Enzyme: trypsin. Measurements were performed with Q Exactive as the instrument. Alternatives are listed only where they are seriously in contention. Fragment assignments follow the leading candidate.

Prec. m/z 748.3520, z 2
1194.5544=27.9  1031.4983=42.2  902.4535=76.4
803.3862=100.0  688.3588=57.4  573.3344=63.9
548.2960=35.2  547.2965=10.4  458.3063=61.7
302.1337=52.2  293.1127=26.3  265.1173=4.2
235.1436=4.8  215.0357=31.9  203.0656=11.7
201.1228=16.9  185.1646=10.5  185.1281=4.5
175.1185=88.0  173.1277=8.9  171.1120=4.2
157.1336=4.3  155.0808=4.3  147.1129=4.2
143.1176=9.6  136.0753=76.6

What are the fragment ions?
136.0753	Y immonium
143.1176	internal GL-CO
171.1120	internal GL
175.1185	y1
203.0656	b2
265.1173	internal YE-CO
293.1127	internal YE
302.1337	b3
458.3063	y4
573.3344	y5
688.3588	y6
803.3862	y7
902.4535	y8
1031.4983	y9
1194.5544	y10

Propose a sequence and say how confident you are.
SDVYEVDDDGLLR, probability 0.99

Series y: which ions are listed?
y1, y4, y5, y6, y7, y8, y9 and y10.

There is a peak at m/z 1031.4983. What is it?
For m/z 1031.4983, the assignment is y9: the last 9 residues (EVDDDGLLR), charge 1+.

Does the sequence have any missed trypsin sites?
No.

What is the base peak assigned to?
Ion: y7. m/z: 803.3862. Corresponds to the last 7 residues (DDDGLLR), charge 1+.